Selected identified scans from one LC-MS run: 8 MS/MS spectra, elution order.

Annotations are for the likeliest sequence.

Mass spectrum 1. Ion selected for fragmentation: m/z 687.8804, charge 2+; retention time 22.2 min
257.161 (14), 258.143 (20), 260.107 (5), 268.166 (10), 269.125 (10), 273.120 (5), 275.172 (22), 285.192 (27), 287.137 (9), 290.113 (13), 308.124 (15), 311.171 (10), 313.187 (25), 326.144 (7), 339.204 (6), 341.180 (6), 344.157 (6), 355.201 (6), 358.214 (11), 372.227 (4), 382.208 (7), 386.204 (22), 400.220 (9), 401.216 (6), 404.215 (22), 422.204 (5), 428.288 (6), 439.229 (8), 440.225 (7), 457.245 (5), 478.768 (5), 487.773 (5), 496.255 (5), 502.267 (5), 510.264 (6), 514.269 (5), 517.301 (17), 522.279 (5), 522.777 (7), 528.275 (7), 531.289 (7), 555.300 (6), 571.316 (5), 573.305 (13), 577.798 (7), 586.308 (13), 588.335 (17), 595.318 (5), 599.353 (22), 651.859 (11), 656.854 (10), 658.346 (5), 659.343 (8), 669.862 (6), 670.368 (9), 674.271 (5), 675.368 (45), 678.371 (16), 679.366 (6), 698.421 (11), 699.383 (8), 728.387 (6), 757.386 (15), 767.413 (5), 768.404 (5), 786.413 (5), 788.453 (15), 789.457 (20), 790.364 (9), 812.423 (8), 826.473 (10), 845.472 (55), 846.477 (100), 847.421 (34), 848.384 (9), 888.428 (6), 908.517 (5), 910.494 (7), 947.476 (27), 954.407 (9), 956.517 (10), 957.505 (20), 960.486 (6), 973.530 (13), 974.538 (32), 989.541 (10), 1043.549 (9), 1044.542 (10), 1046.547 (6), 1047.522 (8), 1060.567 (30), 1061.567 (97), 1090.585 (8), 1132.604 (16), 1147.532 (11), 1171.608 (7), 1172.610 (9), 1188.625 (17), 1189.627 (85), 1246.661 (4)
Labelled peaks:
586.308 → y4
947.476 → y7
1046.547 → y8
573.305 → y9++
1246.661 → y10
428.288 → b4
789.457 → b7
528.275 → b9-NH3++
679.366 → precursor-NH3++
Proposed peptide: KTVVPTYPWQR
Est. probability: 0.90
Also possible: n/a
Chemical formula: C65H99N17O16; Theoretical neutral mass: 1373.7456 Da; From protein: Polyketide synthase type I (MXAN_4300, Q1D4E8); Taxon: Myxococcus xanthus; Precursor neutral mass: 1373.746 Da
Probable co-eluting peptide: ALGASQGLSALEQK (2+, m/z 686.88): y2 275.172, b4 313.187, b5 400.220, y3 404.215, y4 517.301, y5 588.335, y6 675.368, y7 788.453, y8 845.472, y9 973.530, y10 1060.567, y12 1188.625

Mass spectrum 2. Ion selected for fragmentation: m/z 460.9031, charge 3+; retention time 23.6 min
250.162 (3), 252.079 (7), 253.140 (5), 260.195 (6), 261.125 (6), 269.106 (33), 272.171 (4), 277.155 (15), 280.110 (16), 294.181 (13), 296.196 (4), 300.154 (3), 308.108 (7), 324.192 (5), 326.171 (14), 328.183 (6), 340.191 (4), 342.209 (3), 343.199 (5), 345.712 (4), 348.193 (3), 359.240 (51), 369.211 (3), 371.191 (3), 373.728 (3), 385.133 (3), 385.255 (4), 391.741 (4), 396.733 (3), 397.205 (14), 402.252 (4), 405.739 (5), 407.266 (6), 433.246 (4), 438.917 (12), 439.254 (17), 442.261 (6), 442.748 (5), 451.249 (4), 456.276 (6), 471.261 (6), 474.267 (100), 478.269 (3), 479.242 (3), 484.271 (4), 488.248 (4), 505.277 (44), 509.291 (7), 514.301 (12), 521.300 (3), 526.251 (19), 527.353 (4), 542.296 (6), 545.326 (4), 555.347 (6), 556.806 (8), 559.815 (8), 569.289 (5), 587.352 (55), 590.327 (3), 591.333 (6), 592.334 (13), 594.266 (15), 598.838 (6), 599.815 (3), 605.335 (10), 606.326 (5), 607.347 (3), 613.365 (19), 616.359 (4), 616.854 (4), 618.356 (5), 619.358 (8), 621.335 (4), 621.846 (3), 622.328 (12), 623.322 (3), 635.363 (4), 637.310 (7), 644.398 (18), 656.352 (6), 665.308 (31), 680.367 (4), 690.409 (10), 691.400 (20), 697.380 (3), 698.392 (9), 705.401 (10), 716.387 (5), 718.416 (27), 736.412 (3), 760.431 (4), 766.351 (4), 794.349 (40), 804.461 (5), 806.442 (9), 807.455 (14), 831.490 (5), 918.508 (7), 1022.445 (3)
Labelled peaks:
359.240 → y3
474.267 → y4
587.352 → y5
294.181 → y5++
716.387 → y6
556.806 → y10++
269.106 → b2
479.242 → b4
594.266 → b5
665.308 → b6
794.349 → b7
342.209 → y3-NH3
698.392 → y6-H2O
451.249 → a4
637.310 → a6
766.351 → a7
300.154 → int. LDA
326.171 → int. PLD
397.205 → int. PLDA
526.251 → int. PLDAE
Proposed peptide: MHPLDAELDIAR
Est. probability: 0.99
Also possible: n/a
Chemical formula: C59H97N17O19S; Theoretical neutral mass: 1379.6867 Da; From protein: 3'(2'),5-bisphosphonucleoside 3'(2')-phosphohydrolase (MXAN_2369, Q1D9T4); Taxon: Myxococcus xanthus; Precursor neutral mass: 1379.687 Da
Probable co-eluting peptide: LTVQSLMK (2+, m/z 460.27): y4 478.269, y5 606.326, y6 705.401, y7 806.442

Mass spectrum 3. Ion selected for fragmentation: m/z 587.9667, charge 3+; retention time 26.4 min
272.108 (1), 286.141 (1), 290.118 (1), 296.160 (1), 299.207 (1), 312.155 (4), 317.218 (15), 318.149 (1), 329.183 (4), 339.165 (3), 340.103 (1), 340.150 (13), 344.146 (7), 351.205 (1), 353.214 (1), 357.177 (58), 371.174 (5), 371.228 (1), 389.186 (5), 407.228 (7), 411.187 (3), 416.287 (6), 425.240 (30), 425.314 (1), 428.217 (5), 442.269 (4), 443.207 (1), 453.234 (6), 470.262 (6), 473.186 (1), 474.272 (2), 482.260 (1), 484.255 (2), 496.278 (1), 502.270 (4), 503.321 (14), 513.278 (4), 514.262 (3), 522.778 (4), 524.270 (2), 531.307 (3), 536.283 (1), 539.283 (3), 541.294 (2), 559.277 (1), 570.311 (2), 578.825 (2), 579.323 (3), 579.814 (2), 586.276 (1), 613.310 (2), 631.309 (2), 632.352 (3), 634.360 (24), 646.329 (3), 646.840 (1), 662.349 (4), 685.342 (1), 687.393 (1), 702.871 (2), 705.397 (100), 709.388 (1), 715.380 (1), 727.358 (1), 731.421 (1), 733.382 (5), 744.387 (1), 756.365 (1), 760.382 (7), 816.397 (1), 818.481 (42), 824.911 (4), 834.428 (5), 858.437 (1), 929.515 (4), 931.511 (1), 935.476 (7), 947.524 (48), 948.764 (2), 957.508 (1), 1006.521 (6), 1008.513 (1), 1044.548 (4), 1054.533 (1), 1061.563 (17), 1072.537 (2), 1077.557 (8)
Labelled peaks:
531.307 → y4
662.349 → y5
733.382 → y6
834.428 → y7
935.476 → y8
1006.521 → y9
1077.557 → y10
539.283 → y10++
646.329 → y12++
702.871 → y13++
760.382 → y14++
824.911 → y15++
586.276 → b5
685.342 → b6
756.365 → b7
579.814 → y11-H2O++
816.397 → y15-NH3++
340.150 → b3-H2O
453.234 → b4-H2O
Proposed peptide: LEDLDVAATTAMMRPK
Est. probability: 0.90
Also possible: n/a
Chemical formula: C74H128N20O25S2; Theoretical neutral mass: 1760.8801 Da; From protein: Polyketide synthase type I (MXAN_4529, Q1D3S6); Taxon: Myxococcus xanthus; Precursor neutral mass: 1760.878 Da
Probable co-eluting peptide: LNEIAMSVIGK (2+, m/z 587.83): y3 317.218, b3 357.177, y4 416.287, b4 470.262, y5 503.321, y6 634.360, y7 705.397, y8 818.481, b8 858.437, y9 947.524, y10 1061.563

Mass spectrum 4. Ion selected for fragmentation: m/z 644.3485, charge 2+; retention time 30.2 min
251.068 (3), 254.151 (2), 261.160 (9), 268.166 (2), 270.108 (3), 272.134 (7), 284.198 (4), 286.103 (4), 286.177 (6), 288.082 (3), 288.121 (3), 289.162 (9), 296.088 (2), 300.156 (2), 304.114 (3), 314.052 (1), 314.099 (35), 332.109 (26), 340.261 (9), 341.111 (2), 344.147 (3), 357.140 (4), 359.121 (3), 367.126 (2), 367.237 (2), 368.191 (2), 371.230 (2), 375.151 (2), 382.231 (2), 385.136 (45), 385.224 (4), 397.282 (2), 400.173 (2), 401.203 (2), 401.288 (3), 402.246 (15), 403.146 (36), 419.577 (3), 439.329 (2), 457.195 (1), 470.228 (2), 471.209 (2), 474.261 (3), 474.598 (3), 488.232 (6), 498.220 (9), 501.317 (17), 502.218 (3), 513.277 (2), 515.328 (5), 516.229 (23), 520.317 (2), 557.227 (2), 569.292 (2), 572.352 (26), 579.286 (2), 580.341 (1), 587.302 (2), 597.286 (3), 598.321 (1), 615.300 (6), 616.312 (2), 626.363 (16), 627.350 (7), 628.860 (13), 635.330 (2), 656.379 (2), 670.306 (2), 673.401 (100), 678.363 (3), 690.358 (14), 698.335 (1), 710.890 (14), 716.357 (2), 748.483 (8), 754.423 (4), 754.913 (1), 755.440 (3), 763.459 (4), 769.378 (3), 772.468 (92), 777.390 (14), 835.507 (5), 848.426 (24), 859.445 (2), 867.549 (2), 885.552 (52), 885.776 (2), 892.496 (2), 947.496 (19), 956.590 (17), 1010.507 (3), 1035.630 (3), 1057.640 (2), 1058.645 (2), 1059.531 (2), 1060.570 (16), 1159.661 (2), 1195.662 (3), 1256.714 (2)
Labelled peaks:
289.162 → y2
402.246 → y3
501.317 → y4
572.352 → y5
673.401 → y6
772.468 → y7
885.552 → y8
956.590 → y9
1057.640 → y10
332.109 → b3
403.146 → b4
516.229 → b5
615.300 → b6
272.134 → y2-NH3
385.224 → y3-NH3
656.379 → y6-NH3
755.440 → y7-NH3
867.549 → y8-H2O
520.317 → y10-H2O++
314.099 → b3-H2O
385.136 → b4-H2O
498.220 → b5-H2O
597.286 → b6-H2O
698.335 → b7-H2O
769.378 → b8-H2O
304.114 → a3
375.151 → a4
488.232 → a5
587.302 → a6
268.166 → int. TAL-H2O
270.108 → int. DTA-H2O
284.198 → int. ALV
286.177 → int. TAL
288.121 → int. DTA
371.230 → int. VTAV
401.203 → int. DTAL
1058.645 → y10 isotope
Proposed peptide: DDTALVTAVLNR
Est. probability: 0.99
Also possible: n/a
Chemical formula: C54H94N16O20; Theoretical neutral mass: 1286.6830 Da; From protein: ATP-dependent helicase, DEAD/DEAH-box family (dedA, Q1D015); Taxon: Myxococcus xanthus; Precursor neutral mass: 1286.682 Da
Probable co-eluting peptide: ALHEAGVFANPVIPPAVEPGHALIR (4+, m/z 644.61): y3 401.288, b6 579.286, y7 763.459, y8 892.496, b10 1010.507, y11 1159.661, y12 1256.714

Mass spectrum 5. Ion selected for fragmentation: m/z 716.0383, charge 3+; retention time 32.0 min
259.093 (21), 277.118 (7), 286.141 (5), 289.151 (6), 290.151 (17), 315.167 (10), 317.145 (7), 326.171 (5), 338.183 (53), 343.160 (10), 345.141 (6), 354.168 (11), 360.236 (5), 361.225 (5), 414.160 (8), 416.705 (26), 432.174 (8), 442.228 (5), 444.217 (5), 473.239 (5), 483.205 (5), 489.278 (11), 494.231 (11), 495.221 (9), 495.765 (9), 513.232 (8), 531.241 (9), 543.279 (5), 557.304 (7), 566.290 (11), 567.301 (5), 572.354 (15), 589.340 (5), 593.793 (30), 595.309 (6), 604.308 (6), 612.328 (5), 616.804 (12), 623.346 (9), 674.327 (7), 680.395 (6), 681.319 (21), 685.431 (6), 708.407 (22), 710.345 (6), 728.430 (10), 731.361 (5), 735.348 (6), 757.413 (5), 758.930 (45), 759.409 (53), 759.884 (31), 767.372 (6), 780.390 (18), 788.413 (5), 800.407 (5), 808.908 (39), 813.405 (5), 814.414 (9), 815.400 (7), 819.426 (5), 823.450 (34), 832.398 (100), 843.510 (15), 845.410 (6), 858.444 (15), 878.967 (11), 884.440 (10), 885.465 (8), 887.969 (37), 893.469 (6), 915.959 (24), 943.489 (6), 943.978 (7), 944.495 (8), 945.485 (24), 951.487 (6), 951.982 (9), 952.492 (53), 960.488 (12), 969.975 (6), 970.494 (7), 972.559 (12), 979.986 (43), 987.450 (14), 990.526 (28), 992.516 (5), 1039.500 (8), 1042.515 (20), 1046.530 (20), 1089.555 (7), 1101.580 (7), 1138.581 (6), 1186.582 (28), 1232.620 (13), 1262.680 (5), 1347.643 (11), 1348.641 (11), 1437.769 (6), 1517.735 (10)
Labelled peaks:
338.183 → y2
566.290 → y4
681.319 → y5
780.390 → y6
893.469 → y7
990.526 → y8
495.765 → y8++
623.346 → y10++
708.407 → y12++
758.930 → y13++
823.450 → y14++
887.969 → y15++
952.492 → y16++
878.967 → y15-H2O++
943.489 → y16-H2O++
943.978 → y16-NH3++
354.168 → b3-H2O
483.205 → b4-H2O
1039.500 → b9-H2O
1138.581 → b10-H2O
Proposed peptide: ELEEETGLRVPLVDLDYR
Est. probability: 0.99
Also possible: n/a
Chemical formula: C94H152N24O33; Theoretical neutral mass: 2145.0954 Da; From protein: Octanoyltransferase (lipB, Q9X6X4); Taxon: Myxococcus xanthus; Precursor neutral mass: 2145.093 Da

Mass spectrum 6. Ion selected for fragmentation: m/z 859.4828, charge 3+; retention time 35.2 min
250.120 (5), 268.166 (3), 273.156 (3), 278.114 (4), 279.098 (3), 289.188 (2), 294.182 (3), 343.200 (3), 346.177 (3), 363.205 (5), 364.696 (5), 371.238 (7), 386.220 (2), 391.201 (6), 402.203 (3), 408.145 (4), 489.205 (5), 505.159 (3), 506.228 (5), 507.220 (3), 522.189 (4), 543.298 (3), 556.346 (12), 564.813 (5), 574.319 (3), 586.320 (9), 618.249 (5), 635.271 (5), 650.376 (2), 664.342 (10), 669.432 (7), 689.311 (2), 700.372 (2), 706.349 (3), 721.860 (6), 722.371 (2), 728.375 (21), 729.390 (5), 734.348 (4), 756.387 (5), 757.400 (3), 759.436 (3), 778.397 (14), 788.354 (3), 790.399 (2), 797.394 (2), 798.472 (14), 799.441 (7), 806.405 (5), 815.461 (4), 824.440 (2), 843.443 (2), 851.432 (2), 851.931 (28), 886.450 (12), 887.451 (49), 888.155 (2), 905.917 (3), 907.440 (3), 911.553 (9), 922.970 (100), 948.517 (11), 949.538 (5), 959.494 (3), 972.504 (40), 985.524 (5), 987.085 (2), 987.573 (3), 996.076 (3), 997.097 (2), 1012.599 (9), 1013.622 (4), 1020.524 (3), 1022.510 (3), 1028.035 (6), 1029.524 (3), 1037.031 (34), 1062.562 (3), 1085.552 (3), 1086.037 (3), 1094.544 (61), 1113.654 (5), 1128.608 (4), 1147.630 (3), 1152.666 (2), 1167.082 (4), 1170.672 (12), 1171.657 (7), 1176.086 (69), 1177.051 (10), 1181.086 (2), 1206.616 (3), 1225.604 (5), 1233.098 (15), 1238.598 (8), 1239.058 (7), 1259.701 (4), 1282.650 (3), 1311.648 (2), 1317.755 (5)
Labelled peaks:
289.188 → y3
556.346 → y6
669.432 → y7
798.472 → y8
911.553 → y9
1012.599 → y10
1113.654 → y11
1170.672 → y12
1317.755 → y13
996.076 → y20++
586.320 → b6
948.517 → b10
1259.701 → b13
343.200 → y4-NH3
1152.666 → y12-H2O
650.376 → y13-H2O++
1128.608 → b12-H2O
564.813 → b12-H2O++
824.440 → b17-H2O++
Proposed peptide: ALESGKPPPAPTLFGTTLELPVAAAK
Est. probability: 0.90
Also possible: n/a
Chemical formula: C119H194N28O35; Theoretical neutral mass: 2575.4261 Da; From protein: DNA mismatch repair protein MutL (mutL, Q1D568); Taxon: Myxococcus xanthus; Precursor neutral mass: 2575.427 Da
Probable co-eluting peptide: LNYDEVAAFLDRGEVSAPMEPVR (3+, m/z 860.09): y3 371.238, b3 391.201, b4 506.228, b5 635.271, y6 728.375, y8 886.450

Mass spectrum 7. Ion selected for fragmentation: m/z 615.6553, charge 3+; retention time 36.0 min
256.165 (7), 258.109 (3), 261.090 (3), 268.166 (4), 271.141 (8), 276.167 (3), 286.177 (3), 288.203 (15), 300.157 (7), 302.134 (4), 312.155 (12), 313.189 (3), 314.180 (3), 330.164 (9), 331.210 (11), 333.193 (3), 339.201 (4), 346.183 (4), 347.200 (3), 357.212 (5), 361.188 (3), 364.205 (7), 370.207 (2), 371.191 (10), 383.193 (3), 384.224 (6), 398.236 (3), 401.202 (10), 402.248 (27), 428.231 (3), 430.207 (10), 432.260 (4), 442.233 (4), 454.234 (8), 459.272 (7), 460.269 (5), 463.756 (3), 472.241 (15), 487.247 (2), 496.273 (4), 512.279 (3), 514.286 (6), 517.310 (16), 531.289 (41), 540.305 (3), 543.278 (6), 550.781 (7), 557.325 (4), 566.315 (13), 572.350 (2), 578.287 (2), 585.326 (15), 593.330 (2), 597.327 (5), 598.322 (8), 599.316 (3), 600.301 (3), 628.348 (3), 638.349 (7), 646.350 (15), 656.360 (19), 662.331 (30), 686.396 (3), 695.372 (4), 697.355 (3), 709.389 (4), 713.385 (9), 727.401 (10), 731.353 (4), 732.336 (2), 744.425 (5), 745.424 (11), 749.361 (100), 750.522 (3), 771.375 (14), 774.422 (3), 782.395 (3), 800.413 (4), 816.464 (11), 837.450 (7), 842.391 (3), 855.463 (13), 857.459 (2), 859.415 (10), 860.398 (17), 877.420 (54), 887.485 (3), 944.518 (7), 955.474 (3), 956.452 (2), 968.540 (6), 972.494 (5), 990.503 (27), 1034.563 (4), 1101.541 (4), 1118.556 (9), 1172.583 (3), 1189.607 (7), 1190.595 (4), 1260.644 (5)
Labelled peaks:
331.210 → y3
402.248 → y4
531.289 → y5
662.331 → y6
749.361 → y7
877.420 → y8
990.503 → y9
1118.556 → y10
1189.607 → y11
1260.644 → y12
256.165 → b3
371.191 → b4
472.241 → b5
585.326 → b6
656.360 → b7
727.401 → b8
855.463 → b9
968.540 → b10
314.180 → y3-NH3
731.353 → y7-H2O
732.336 → y7-NH3
859.415 → y8-H2O
860.398 → y8-NH3
430.207 → y8-H2O++
972.494 → y9-H2O
487.247 → y9-NH3++
1101.541 → y10-NH3
550.781 → y10-H2O++
1172.583 → y11-NH3
454.234 → b5-H2O
638.349 → b7-H2O
709.389 → b8-H2O
837.450 → b9-H2O
261.090 → int. ME
268.166 → int. TLA-H2O
271.141 → int. AAQ
286.177 → int. TLA
300.157 → int. ALD
312.155 → int. LDT-H2O
313.189 → int. AQL
330.164 → int. LDT
357.212 → int. TLAA
370.207 → int. QLQ
384.224 → int. LAAQ
401.202 → int. ALDT
Proposed peptide: AALDTLAAQLQSMEAVGR
Est. probability: 0.99
Also possible: n/a
Chemical formula: C77H133N23O27S; Theoretical neutral mass: 1843.9462 Da; From protein: histidine kinase (MXAN_4432, Q1D420); Taxon: Myxococcus xanthus; Precursor neutral mass: 1843.944 Da
Probable co-eluting peptide: SVQESVGLVQAVEGLATR (3+, m/z 615.00): y2 276.167, y5 517.310, y6 646.350, y7 745.424, b8 800.413, y8 816.464, y9 944.518

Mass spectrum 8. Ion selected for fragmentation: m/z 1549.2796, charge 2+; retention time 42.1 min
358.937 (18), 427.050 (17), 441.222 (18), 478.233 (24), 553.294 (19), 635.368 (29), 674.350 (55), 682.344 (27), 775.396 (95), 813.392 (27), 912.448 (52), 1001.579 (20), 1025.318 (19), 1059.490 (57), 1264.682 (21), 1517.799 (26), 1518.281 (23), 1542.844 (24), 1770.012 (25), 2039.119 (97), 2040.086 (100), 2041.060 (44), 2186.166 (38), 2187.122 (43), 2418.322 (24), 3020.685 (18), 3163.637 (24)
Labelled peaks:
478.233 → y4
674.350 → y6
775.396 → y7
1001.579 → y9
1542.844 → y14
553.294 → b5
682.344 → b6
813.392 → b7
912.448 → b8
1059.490 → b9
Proposed peptide: LPENVEMVM(+15.99)PGDNIAIEVELITPVAMEK
Est. probability: 0.90
Also possible: n/a
Chemical formula: C135H225N31O45S3; Theoretical neutral mass: 3096.5433 Da; Precursor neutral mass: 3096.545 Da

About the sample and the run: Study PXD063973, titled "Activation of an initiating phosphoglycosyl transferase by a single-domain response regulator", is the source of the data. Species: Myxococcus xanthus DK 1622. The sample: strain: DK1622 background; material: cells. Digest: trypsin. Precursors were fragmented using HCD; instrument: Orbitrap Exploris 480.